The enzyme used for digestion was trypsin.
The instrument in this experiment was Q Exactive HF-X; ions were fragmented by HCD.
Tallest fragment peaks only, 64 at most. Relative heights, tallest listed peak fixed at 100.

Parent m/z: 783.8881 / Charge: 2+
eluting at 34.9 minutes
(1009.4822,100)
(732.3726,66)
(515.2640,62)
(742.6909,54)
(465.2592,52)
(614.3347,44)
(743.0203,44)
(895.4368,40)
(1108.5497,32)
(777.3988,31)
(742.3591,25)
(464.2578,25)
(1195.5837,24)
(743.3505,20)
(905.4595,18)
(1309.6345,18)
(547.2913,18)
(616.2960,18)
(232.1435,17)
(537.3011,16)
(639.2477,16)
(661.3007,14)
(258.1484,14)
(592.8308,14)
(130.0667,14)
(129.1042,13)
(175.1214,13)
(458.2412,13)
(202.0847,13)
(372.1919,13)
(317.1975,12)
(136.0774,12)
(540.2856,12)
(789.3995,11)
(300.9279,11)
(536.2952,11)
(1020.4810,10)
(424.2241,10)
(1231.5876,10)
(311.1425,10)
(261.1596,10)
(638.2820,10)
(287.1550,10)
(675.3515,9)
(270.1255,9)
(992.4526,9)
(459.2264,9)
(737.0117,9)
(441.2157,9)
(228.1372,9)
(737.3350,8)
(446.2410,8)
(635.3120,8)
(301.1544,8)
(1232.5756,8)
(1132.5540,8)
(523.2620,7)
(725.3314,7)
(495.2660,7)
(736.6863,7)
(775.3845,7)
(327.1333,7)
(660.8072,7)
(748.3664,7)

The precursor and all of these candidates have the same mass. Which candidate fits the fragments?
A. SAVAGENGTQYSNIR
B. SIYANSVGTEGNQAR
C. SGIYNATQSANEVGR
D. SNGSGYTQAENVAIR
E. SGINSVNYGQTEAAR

E (SGINSVNYGQTEAAR).

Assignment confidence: almost certain, 99%
Identified fragments: 175.12 is y1 +R, 317.20 is y3 +AA, 446.24 is y4 +E, 547.29 is y5 +T, 675.35 is y6 +Q, 732.37 is y7 +G, 895.44 is y8 +Y, 1009.48 is y9 +N, 1108.55 is y10 +V, 1195.58 is y11 +S, 1309.63 is y12 +N, 258.15 is b3 +SGI, 372.19 is b4 +N, 459.23 is b5 +S, 1020.48 is b10, 992.45 is y9-NH3, 441.22 is b5-H2O, 540.29 is b6-H2O, 1232.58 is b12-H2O, 301.15 is int(NSV), 136.08 is Y immonium